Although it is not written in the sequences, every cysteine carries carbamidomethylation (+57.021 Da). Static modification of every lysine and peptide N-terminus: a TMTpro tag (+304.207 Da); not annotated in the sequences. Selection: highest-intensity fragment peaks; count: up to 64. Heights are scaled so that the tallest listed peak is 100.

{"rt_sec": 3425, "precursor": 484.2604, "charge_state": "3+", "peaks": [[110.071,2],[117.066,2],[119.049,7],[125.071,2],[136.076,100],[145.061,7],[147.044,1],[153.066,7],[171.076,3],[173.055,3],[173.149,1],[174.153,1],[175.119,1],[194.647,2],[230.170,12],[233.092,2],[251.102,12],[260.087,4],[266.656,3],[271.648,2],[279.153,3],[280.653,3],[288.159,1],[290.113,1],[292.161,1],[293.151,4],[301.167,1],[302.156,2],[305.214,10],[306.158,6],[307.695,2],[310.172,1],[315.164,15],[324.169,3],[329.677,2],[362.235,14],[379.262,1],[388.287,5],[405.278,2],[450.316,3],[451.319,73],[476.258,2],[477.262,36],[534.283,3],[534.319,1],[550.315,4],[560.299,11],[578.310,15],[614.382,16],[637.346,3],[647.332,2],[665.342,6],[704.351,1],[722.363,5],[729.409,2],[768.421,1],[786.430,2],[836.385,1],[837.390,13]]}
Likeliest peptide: GDTSGDYK (prob. 0.99)
Monoisotopic mass: 1449.7597 Da; Bonds covered: 7 of 7; Source protein: Annexin A5 (ANXA5, P08758); Location: 302-309; Taxon: Homo sapiens; Stretches of unproven order: none
Explained peaks:
- internal SG-CO, 117.066
- immonium Y, 136.076
- internal SG, 145.061
- internal GD, 173.055
- internal SGD, 260.087
- whole tag, 305.214
- y2²⁺, 307.695
- b1, 362.235
- y1, 451.319
- b2, 477.262
- a3, 550.315
- b3-H2O, 560.299
- b3, 578.310
- y2, 614.382
- a4, 637.346
- b4-H2O, 647.332
- b4, 665.342
- b5-H2O, 704.351
- b5, 722.363
- y3, 729.409
- y4-H2O, 768.421
- y4, 786.430
- b6, 837.390

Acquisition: Sample species: Homo sapiens. The digesting enzyme was trypsin. Fragment spectra were generated by HCD and measured on Orbitrap Exploris 480.